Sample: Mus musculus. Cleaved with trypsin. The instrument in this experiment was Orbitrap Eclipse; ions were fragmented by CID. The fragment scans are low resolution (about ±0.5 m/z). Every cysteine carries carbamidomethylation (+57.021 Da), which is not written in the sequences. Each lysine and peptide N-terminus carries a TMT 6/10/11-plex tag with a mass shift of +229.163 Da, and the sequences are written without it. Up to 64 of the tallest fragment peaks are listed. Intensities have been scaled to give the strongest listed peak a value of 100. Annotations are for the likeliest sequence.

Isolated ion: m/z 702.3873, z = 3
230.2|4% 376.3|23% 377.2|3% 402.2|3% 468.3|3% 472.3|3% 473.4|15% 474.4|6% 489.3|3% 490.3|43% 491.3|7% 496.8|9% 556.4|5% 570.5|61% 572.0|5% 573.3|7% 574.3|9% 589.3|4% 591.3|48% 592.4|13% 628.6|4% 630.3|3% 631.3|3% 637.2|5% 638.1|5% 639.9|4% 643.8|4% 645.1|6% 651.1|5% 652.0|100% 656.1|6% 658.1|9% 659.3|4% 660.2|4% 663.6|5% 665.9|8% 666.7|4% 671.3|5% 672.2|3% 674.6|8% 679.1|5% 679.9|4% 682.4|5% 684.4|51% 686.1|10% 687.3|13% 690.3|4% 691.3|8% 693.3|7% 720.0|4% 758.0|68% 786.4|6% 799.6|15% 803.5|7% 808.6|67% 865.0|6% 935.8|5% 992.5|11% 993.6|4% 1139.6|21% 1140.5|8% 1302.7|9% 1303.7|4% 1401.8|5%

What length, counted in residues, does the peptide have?
Residue count: 14.

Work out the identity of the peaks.
y1 +K at 376.3; y2 +N at 490.3; y3 +T at 591.3; y5 +VI at 803.5; y5 2+ at 402.2; b7 at 992.5; b7 2+ at 496.8; b8 +F at 1139.6; b8 2+ at 570.5; b9 +Y at 1302.7; b9 2+ at 652.0; b10 +V at 1401.8; b11 2+ +I at 758.0; b12 2+ +T at 808.6; y2-NH3 at 473.4; y3-H2O at 573.3; y3-NH3 at 574.3; b12-H2O 2+ at 799.6; y10 2+ or y4-NH3 at 687.3; y1 iso1 at 377.2; y2-NH3 iso1 at 474.4; y2 iso1 at 491.3; y3 iso1 at 592.4; b7 iso1 at 993.6; b8 iso1 at 1140.5; b9 iso1 at 1303.7

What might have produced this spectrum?
LNEFMAGFYVITNK (99%)